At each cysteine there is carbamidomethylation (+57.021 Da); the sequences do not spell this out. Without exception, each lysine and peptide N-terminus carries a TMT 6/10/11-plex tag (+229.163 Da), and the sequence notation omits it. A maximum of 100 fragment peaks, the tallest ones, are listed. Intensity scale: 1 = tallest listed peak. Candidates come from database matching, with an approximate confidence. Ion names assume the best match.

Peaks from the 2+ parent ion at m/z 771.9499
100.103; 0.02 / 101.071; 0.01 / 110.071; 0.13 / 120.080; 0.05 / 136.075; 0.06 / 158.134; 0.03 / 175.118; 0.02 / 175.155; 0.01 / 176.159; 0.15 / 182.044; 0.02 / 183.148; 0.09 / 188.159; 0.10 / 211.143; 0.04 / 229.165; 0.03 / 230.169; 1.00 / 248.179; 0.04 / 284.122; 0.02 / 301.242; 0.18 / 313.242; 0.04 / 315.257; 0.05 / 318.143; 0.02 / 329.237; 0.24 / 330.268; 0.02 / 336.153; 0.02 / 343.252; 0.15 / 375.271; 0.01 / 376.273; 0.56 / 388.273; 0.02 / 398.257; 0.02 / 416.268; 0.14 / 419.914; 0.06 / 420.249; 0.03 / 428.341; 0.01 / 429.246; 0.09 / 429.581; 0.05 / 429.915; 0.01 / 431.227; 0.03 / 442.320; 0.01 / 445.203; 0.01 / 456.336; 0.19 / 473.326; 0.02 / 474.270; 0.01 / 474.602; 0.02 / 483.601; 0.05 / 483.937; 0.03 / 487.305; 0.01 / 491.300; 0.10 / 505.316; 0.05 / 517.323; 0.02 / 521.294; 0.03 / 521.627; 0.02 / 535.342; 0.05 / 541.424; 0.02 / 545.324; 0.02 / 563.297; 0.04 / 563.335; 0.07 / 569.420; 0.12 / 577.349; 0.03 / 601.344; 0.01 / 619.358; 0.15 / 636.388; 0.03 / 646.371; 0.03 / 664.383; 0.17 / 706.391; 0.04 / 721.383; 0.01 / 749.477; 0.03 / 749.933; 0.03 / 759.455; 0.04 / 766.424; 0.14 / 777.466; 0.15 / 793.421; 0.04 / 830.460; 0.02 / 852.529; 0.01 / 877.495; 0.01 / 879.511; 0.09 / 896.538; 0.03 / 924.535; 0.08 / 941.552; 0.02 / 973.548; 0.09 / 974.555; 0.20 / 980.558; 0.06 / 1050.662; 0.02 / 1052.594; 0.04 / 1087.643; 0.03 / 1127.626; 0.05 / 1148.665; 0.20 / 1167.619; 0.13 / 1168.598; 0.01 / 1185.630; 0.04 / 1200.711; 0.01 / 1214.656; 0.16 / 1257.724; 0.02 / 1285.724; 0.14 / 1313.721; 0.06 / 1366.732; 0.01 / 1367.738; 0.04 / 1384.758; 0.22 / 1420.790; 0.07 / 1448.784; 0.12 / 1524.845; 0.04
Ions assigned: 376.273 (y1+), 491.300 (y2+), 619.358 (y3+), 766.424 (y4+), 879.511 (y5+), 980.558 (y6+), 1127.626 (y7+), 1214.656 (y8+), 329.237 (b1+), 416.268 (b2+), 563.335 (b3+), 664.383 (b4+), 777.466 (b5+), 924.535 (b6+), 1052.594 (b7+), 1167.619 (b8+), 474.270 (y2-NH3+), 601.344 (y3-H2O+), 398.257 (b2-H2O+), 545.324 (b3-H2O+), 646.371 (b4-H2O+), 759.455 (b5-H2O+), 301.242 (a1+), 388.273 (a2+), 535.342 (a3+), 636.388 (a4+), 749.477 (a5+), 896.538 (a6+), 318.143 (internal-SFT-H2O), 336.153 (internal-SFT), 101.071 (immonium Q), 120.080 (immonium F), 230.169 (tag ion)
Best hit: VSFTLFQDK
Reliability: 99%
PTMs: only the fixed ones; Molecular formula: C67[13C]8H117N13[15N]2O19; Calculated mass: 1541.8859 Da; Explained intensity: 53%; Cleavages seen: 8 of 8; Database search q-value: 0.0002; Protein: Uncharacterized protein (NEMVEDRAFT_v1g142064, A7T1P5); Location: 56-64; Species: Nematostella vectensis; Observed mass: 1541.885 Da; Residues the ladder does not order: none

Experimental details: The origin of the sample is Nematostella vectensis. Proteins were subjected to digestion with trypsin. The mass spectrometer was Q Exactive.